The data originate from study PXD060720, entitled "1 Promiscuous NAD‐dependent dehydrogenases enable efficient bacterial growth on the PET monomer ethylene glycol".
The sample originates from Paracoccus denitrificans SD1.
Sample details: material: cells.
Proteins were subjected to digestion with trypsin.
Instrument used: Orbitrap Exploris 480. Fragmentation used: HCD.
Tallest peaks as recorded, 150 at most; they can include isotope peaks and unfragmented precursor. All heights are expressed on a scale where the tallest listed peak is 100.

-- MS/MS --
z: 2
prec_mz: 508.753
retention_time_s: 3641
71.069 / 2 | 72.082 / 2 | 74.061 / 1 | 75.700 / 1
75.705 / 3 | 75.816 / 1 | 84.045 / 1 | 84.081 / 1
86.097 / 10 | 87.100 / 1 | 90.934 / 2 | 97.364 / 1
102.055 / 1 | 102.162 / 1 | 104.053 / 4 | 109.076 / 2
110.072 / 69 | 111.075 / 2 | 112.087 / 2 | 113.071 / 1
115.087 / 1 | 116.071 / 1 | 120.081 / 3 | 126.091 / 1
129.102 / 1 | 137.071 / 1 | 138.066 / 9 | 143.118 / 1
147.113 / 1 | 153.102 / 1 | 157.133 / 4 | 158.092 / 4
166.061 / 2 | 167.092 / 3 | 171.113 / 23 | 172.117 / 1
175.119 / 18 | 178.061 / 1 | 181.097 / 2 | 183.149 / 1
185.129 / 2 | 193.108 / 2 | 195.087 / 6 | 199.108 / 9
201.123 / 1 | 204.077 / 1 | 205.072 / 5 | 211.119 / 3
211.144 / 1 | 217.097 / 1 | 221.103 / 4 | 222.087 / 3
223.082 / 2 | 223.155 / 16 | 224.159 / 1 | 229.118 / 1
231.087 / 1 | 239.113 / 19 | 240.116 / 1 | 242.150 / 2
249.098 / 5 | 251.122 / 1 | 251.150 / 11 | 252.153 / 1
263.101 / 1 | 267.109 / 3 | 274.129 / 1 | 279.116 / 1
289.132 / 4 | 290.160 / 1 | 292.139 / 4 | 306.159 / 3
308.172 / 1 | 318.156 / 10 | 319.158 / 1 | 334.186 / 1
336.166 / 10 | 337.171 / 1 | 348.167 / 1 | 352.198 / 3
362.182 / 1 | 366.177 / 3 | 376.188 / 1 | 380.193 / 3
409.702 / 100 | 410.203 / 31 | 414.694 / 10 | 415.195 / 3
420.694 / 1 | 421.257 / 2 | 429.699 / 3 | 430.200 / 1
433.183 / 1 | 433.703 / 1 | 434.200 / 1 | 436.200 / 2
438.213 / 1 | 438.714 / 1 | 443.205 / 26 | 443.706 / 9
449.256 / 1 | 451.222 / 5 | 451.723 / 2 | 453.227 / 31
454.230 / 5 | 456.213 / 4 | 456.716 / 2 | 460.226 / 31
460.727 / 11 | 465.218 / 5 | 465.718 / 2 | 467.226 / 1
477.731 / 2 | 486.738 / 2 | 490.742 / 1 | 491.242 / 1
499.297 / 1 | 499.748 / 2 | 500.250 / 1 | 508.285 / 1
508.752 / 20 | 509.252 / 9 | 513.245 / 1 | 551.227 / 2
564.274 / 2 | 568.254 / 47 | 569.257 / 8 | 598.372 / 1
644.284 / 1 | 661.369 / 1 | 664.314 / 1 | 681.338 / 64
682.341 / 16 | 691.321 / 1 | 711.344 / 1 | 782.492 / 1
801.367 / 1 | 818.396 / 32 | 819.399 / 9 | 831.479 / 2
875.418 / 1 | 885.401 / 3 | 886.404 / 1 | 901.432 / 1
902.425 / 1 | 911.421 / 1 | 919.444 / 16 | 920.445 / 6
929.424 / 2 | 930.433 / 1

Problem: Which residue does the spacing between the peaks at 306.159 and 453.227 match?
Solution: They sit 147.068 apart, and that matches phenylalanine (F) (residue mass 147.068).

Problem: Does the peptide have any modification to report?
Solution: None to report.

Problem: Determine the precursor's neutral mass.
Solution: Taking the proton mass 1.00728 off the m/z and then multiplying by 2 gives 1015.491 Da.

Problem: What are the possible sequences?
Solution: PTHIDFMR (prob. 0.99)

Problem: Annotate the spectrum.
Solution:
  74.061 imm T
  86.097 imm L/I
  87.100 imm L/I M+1
  104.053 imm M
  110.072 imm H
  111.075 imm H M+1
  112.087 imm R-NH3
  120.081 imm F
  158.092 y1-NH3
  171.113 a2
  172.117 a2 M+1
  175.119 y1
  181.097 b2-H2O
  199.108 b2
  201.123 int(ID-CO)
  211.119 int(TH-CO)
  221.103 int(TH-H2O)
  223.155 int(HI-CO)
  224.159 int(HI-CO) M+1
  229.118 int(ID)
  239.113 int(TH)
  240.116 int(TH) M+1
  251.122 int(FM-CO)
  251.150 int(HI)
  252.153 int(HI) M+1
  263.101 int(DF)
  279.116 int(FM)
  289.132 y2-NH3
  306.159 y2
  308.172 a3
  318.156 b3-H2O
  319.158 b3-H2O M+1
  334.186 int(THI-H2O)
  336.166 b3
  337.171 b3 M+1
  352.198 int(THI)
  366.177 int(HID)
  376.188 int(IDF)
  409.702 y6^2
  410.203 y6^2 M+1
  436.200 y3-NH3
  451.222 y7-H2O^2
  451.723 y7-H2O^2 M+1
  453.227 y3
  454.230 y3 M+1
  460.226 y7^2
  460.727 y7^2 M+1
  467.226 int(THID)
  499.748 p-H2O^2
  500.250 p-H2O^2 M+1
  508.752 p^2
  509.252 p^2 M+1
  513.245 int(HIDF)
  551.227 y4-NH3
  564.274 b5
  568.254 y4
  569.257 y4 M+1
  664.314 y5-NH3
  681.338 y5
  682.341 y5 M+1
  711.344 b6
  801.367 y6-NH3
  818.396 y6
  819.399 y6 M+1
  901.432 y7-H2O
  919.444 y7
  920.445 y7 M+1

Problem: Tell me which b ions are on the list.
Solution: b2, b3, b5 and b6.

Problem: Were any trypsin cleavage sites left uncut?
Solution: It has none.

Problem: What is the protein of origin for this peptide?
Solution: Large ribosomal subunit protein bL25 (rplY, A1B9E9), residues 91 to 98.